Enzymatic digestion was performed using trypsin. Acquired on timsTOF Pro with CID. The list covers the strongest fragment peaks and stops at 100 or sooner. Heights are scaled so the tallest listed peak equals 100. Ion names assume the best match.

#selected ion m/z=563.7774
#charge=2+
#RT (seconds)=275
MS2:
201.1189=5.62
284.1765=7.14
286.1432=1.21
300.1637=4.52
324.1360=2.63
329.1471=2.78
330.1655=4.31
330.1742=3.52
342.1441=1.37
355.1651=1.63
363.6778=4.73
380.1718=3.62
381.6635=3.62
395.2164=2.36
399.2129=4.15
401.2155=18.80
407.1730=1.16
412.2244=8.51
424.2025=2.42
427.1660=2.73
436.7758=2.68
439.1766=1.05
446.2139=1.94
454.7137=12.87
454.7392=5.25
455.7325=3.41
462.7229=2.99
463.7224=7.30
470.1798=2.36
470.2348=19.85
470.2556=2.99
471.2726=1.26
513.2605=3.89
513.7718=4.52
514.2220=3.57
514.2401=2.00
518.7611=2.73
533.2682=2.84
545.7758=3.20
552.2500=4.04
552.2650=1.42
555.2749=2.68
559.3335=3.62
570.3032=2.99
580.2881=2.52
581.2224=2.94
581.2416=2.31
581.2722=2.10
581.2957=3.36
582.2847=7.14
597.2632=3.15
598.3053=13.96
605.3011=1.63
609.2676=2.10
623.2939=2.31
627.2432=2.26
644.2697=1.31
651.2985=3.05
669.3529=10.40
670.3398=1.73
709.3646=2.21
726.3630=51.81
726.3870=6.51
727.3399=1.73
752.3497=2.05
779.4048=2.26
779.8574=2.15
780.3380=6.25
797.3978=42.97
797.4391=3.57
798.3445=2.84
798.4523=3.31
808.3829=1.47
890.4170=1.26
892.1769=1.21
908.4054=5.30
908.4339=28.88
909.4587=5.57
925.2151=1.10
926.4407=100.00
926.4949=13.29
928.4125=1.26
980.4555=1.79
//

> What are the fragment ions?
284.1765 = y2 | 470.2348 = y4 | 598.3053 = y5 | 726.3630 = y7 | 363.6778 = y7^2 | 797.3978 = y8 | 926.4407 = y9 | 463.7224 = y9^2 | 513.2605 = y10^2 | 330.1655 = b3 | 980.4555 = b10 | 580.2881 = y5-H2O | 581.2722 = y5-NH3 | 355.1651 = y7-NH3^2 | 908.4339 = y9-H2O | 454.7137 = y9-H2O^2 | 555.2749 = precursor-NH3^2 | 324.1360 = int GEH | 329.1471 = int EAGA

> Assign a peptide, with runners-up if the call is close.
TVEAGAQGEHK
Assignment confidence: very strong
Other contenders: n/a

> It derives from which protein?
Uncharacterized protein (At2g23390, A0A178W2B7), residues 405 to 415 (other genes whose proteins hold it: 1).

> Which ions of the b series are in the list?
b3 and b10.